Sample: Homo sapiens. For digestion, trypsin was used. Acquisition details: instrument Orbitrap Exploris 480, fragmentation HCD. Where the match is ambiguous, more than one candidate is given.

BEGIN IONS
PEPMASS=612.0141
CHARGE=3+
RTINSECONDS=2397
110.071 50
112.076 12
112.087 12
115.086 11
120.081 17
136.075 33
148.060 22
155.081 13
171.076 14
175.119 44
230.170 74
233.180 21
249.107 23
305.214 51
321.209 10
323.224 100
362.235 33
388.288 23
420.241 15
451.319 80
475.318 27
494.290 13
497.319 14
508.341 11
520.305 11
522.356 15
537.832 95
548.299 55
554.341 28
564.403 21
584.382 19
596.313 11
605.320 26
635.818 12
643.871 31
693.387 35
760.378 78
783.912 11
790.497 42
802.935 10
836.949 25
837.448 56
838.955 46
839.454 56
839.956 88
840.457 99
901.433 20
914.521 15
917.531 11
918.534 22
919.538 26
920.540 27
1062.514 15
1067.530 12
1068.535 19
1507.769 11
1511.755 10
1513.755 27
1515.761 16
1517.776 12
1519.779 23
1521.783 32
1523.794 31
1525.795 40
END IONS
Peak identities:
112.087 imm. R-NH3
305.214 cleaved tag
362.235 b1+
451.319 y1+
520.305 a3+
537.832 y6++
548.299 b3+
564.403 y2+
635.818 b9++
643.871 y8++
760.378 b5+
790.497 y4+
Putative IDs: {"[TMTpro]-GGEPN[Deamidated]QRPELK[TMTpro]": "high, 99%"}
Mass error: -2.0 ppm | Matched intensity: 26% | Bond coverage: 6 of 10 | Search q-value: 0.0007 | Source protein: Dystroglycan 1 (DAG1, Q14118) | Species: Homo sapiens | Stretches of unproven order: G2-E3, P4-N5, Q6-R7, P8-E9